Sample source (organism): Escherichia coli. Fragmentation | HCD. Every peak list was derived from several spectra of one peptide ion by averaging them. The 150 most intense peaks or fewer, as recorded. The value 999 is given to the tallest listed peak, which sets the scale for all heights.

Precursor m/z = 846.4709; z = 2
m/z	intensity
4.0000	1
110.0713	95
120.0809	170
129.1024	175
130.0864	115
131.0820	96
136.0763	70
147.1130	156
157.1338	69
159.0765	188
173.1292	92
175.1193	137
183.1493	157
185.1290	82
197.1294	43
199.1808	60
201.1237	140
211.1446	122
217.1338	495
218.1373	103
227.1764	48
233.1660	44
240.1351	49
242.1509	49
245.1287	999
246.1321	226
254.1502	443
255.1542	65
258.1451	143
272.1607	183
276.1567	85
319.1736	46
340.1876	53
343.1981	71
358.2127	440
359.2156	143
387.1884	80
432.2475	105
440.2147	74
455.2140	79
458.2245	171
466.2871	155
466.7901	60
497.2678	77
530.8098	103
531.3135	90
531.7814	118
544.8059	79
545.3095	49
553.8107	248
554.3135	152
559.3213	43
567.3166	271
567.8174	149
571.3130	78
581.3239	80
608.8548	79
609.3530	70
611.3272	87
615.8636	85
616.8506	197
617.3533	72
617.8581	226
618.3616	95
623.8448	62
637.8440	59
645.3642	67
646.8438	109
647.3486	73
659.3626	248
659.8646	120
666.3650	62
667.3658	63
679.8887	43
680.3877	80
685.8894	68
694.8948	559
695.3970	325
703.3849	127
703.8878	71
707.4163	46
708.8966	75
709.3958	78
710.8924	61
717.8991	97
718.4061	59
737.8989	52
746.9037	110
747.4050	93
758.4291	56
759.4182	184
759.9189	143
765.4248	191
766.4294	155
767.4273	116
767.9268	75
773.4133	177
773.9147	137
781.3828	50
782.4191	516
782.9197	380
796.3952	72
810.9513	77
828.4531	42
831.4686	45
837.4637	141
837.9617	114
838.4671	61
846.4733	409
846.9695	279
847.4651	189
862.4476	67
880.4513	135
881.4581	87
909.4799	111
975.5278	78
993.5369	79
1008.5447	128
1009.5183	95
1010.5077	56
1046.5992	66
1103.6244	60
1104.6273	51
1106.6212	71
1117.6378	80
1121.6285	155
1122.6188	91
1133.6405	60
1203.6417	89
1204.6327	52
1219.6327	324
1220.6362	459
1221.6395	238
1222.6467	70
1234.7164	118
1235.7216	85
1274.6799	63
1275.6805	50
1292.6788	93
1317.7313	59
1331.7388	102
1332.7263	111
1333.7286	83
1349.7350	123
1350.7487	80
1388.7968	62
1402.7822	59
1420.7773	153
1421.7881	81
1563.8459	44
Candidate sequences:
1. ASLADIIVLAGVVGVEK, carrying a potassium ion in place of a proton (+37.956 Da) at an undetermined site (prob. 0.99)
Peak labels: y1-H2O 129.1024, y1-NH3 130.0864, a2 131.0820, y1 147.1130, b2 159.0765, int. LAG 242.1509, b3-H2O 254.1502, b3-H2O isotope 255.1542, b3 272.1607, b4 343.1981, int. SLAD 387.1884, b5-H2O 440.2147, b5 458.2245, b6 571.3130, y12-H2O++ 608.8548, y12-H2O++ isotope 609.3530, y12++ 617.8581, y12++ isotope 618.3616, y14++ 710.8924, y15-H2O++ 758.4291, y8 796.3952, y16++ 810.9513, p-H2O++ 837.4637, p-H2O++ isotope 837.9617, p-H2O++ 2nd isotope 838.4671, p++ 846.4733, p++ isotope 846.9695, p++ 2nd isotope 847.4651, y9 909.4799, y10 1008.5447, y11-H2O 1103.6244, y11-H2O isotope 1104.6273, y11 1121.6285, y11 isotope 1122.6188, y12 1234.7164, y12 isotope 1235.7216, y13-H2O 1331.7388, y13-NH3 1332.7263, y13-NH3 isotope 1333.7286, y13 1349.7350, y13 isotope 1350.7487, y14-H2O 1402.7822, y14 1420.7773, y14 isotope 1421.7881